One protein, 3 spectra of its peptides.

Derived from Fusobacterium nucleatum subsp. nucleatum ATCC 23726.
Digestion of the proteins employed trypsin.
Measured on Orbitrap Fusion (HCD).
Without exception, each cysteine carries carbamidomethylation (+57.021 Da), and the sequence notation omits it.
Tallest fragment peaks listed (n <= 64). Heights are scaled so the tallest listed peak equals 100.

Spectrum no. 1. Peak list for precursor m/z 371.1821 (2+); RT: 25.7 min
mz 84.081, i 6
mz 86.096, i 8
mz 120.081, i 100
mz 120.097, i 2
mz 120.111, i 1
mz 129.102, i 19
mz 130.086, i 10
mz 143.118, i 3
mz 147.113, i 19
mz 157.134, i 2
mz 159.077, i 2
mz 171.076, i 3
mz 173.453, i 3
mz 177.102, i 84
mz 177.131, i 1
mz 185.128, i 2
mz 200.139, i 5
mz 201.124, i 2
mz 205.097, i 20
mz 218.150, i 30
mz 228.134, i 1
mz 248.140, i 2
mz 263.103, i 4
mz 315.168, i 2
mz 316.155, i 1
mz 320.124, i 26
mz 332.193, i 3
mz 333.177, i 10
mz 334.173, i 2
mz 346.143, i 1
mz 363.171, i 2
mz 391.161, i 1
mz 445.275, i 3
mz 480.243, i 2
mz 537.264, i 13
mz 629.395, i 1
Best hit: GFGFDAK [high]
Peak annotations: Imm-K-NH3 at 84.081, Imm-F at 120.081, y(1)-H2O+ at 129.102, y(1)-NH3+ at 130.086, y(1)+ at 147.113, a(2)+ at 177.102, y(2)-H2O+ at 200.139, y(2)-NH3+ at 201.124, b(2)+ at 205.097, y(2)+ at 218.150, FD internal at 263.103, y(3)-H2O+ at 315.168, GFD internal at 320.124, y(3)+ at 333.177, GFDA internal at 391.161, y(4)+ at 480.243, y(5)+ at 537.264

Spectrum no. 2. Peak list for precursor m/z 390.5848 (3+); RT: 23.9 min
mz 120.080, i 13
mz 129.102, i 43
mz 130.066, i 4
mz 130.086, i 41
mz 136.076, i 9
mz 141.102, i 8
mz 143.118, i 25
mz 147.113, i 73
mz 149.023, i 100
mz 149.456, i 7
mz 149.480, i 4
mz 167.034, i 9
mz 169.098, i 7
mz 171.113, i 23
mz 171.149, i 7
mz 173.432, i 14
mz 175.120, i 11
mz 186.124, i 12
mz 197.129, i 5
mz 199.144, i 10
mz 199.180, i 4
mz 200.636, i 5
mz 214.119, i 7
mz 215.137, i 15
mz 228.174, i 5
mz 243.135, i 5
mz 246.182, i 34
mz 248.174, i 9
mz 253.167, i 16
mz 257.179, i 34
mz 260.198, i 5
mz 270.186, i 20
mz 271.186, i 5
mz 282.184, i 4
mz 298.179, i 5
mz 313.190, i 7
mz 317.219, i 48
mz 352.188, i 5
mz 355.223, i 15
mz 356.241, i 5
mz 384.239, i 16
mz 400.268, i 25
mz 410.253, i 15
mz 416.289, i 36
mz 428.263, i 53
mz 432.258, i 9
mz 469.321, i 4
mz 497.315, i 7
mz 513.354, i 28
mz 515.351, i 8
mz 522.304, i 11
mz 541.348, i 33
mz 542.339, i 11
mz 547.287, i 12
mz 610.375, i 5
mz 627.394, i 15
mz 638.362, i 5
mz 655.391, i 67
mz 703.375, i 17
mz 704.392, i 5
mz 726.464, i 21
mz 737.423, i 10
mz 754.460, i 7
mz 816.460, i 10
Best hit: LRGTLNVVAVK [high]
Peak annotations: y(1)-H2O+ at 129.102, y(1)-NH3+ at 130.086, VA-CO internal at 143.118, y(1)+ at 147.113, VA internal at 171.113, VV-CO internal at 171.149, NV-CO internal at 186.124, VV internal at 199.144, NV internal at 214.119, y(2)-H2O+ at 228.174, y(2)+ at 246.182, b(2)-NH3+ at 253.167, NVV internal at 313.190, y(3)+ at 317.219, a(4)+ at 400.268, b(4)-H2O+ at 410.253, y(4)+ at 416.289, b(4)+ at 428.263, a(5)+ at 513.354, b(5)+ at 541.348, a(6)+ at 627.394, b(6)-NH3+ at 638.362, b(6)+ at 655.391, a(7)+ at 726.464, b(7)+ at 754.460

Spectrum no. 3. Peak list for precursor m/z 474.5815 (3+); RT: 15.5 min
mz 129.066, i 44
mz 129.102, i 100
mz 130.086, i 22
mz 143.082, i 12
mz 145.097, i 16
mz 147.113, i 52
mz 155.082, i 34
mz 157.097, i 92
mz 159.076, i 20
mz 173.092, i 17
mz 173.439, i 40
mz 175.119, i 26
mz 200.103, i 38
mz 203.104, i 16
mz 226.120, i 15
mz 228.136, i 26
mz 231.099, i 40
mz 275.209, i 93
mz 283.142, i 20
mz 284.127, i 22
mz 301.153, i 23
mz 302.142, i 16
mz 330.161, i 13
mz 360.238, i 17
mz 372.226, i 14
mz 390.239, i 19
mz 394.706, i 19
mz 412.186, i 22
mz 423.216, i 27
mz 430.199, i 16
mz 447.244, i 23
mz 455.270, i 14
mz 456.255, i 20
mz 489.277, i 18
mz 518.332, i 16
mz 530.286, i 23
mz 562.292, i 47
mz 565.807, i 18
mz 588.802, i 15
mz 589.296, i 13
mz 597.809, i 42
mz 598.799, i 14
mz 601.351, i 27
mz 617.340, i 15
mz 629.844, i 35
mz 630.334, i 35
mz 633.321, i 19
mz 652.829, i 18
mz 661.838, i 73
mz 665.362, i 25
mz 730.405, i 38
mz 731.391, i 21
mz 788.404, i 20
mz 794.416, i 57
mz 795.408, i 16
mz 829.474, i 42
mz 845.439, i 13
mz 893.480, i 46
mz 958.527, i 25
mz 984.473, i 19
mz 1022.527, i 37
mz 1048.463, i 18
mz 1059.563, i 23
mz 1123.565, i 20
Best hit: VGAATEVEM[Oxidation]KDKK [high]
Peak annotations: GA internal at 129.066, a(2)+ at 129.102, y(1)-NH3+ at 130.086, AA internal at 143.082, AT-CO internal at 145.097, y(1)+ at 147.113, AT-H2O internal at 155.082, b(2)+ at 157.097, AT internal at 173.092, GAA internal at 200.103, TE-CO internal at 203.104, b(3)+ at 228.136, TE internal at 231.099, y(2)+ at 275.209, GAAT internal at 301.153, y(3)-H2O+ at 372.226, y(3)+ at 390.239, y(7)++ at 447.244, y(4)+ at 518.332, y(9)++ at 562.292, y(10)-CH4SO++ at 565.807, y(10)-H2O++ at 588.802, y(10)-NH3++ at 589.296, y(10)++ at 597.809, y(11)++ at 633.321, y(12)-H2O++ at 652.829, y(12)++ at 661.838, y(5)+ at 665.362, y(6)+ at 794.416, y(7)+ at 893.480, y(8)-CH4SO+ at 958.527, y(8)+ at 1022.527, y(9)+ at 1123.565

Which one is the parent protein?
Chaperonin GroEL (groEL, Q8R5X7).

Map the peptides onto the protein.
LRGTLNVVAVK (265-275), VGAATEVEMKDKK (379-391), GFGFDAK (472-478).

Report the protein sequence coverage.
The peptides include 31 of the 539 residues of the protein (6%).